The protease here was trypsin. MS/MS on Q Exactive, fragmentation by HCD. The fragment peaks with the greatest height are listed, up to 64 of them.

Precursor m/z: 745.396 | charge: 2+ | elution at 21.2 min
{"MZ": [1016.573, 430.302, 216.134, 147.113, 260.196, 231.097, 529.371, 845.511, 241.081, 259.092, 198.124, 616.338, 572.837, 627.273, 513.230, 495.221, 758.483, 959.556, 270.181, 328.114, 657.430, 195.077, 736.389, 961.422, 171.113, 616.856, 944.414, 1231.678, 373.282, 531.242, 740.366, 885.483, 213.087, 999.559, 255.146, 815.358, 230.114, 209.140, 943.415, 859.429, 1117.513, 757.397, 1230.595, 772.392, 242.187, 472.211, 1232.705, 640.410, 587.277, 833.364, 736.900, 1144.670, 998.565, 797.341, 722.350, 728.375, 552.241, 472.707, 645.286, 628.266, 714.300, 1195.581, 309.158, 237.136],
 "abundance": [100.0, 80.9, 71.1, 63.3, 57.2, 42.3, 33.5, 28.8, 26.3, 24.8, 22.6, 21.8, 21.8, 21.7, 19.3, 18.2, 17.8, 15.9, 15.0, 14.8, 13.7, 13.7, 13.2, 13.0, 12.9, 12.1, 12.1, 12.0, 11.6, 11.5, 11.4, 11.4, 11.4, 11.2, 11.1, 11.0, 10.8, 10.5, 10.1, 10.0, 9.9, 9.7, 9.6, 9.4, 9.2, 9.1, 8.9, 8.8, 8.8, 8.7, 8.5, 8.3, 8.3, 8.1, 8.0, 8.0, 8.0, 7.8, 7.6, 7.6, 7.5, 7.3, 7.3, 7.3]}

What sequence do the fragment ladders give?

Precursor neutral mass is 1488.777 Da (m/z 745.396, charge state 2+).

Reading the y ions from the C-terminus, with water plus a proton (19.018) as the start:
y1 147.113: +128.095 = K
y2 260.196: +113.083 = L/I
y3 373.282: +113.086 = L/I
y4 430.302: +57.020 = G
y5 529.371: +99.069 = V
y6 657.430: +128.059 = Q
y7 758.483: +101.053 = T
y8 845.511: +87.028 = S
y9 959.556: +114.045 = N
y10 1016.573: +57.017 = G
y11 1144.670: +128.097 = K
Difference between MH+ and the last y ion: 345.11 = an unread stretch

b ions, from the N-terminus, starting at a proton (1.007):
b2 259.092: +258.085 = possibly E + E
b ion 531.242: +272.150 = an unread stretch
b ion 645.286: +114.044 = N
b ion 833.364: +188.078 = a gap that could be G + M, or S + T
b ion 961.422: +128.058 = Q
b ion 1117.513: +156.091 = a gap that could be R, or G + V
b ion 1230.595: +113.082 = L/I
Interval from the last b ion to the full peptide (MH+ less H2O): 241.18 = a gap that could be K + L/I

Given the precursor mass, the b ion at 259.092 and the y ion at 1144.670 break bonds that are 87.03 apart: S

That gives <gap 258.085>SKGNSTQVGLLK; these steps do not settle the rest. I and L are not distinguished.

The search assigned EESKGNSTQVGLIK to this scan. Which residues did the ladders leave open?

258.085 Da is EE, whose residues add up to 258.085.
Its calculated mass is 1488.778 Da, and the precursor gives 1488.777.

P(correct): 0.99
Ions assigned: 1016.573 = y10; 430.302 = y4; 216.134 = SK internal; 147.113 = y1; 260.196 = y2; 231.097 = a2; 529.371 = y5; 845.511 = y8; 241.081 = b2-H2O; 259.092 = b2; 198.124 = SK-H2O internal; 572.837 = y11^2+; 627.273 = b6-H2O; 513.230 = b5-H2O; 758.483 = y7; 959.556 = y9; 270.181 = VGL internal; 328.114 = b3-H2O; 657.430 = y6; 736.389 = precursor-H2O^2+; 961.422 = b9; 171.113 = GL internal; 944.414 = b9-H2O isotope; 373.282 = y3; 531.242 = b5; 815.358 = b8-H2O; 230.114 = TQ internal; 943.415 = b9-H2O; 1117.513 = b11; 1230.595 = b12; 242.187 = y2-H2O; 472.211 = b9-H2O^2+; 833.364 = b8; 1144.670 = y11; 998.565 = y10-H2O; 472.707 = b9-NH3^2+; 645.286 = b6; 714.300 = b7-H2O